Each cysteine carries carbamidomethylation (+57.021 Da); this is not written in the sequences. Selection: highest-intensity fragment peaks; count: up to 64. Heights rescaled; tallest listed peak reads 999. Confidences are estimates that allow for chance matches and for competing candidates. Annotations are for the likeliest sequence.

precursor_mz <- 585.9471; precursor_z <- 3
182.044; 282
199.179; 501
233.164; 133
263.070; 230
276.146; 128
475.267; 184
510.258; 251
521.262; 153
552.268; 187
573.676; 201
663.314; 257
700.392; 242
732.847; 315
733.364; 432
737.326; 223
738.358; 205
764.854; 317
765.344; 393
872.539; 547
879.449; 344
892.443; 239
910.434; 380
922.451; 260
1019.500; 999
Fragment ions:
552.268 → y4
922.451 → y7
1019.500 → y8
510.258 → y8^2
263.070 → b2
737.326 → b6
475.267 → internal AQKF
Rank 1: DM[+15.9949]AQKFPEIQFEEK
Confidence: fairly confident
Modified residues: oxidation on M2; Calculated monoisotopic mass: 1754.8185 Da; Precursor mass error: +0.5 ppm; Explained intensity: 32%; Backbone bonds with an ion: 4 of 13; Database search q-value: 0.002; Protein's organism: Drosophila melanogaster; Measured neutral mass: 1754.819 Da; Stretches of unproven order: D1-M2, A3-F6, E8-Q10, F11-K14

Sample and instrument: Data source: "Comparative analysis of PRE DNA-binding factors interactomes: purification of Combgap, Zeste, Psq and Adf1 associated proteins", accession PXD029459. The sample originates from Drosophila melanogaster. Recorded for this sample: strain: S2 cells; material: nuclear extract; extract: immunoprecipitation eluate. Cleavage enzyme: trypsin. The experiment used Orbitrap Fusion Lumos as its mass spectrometer.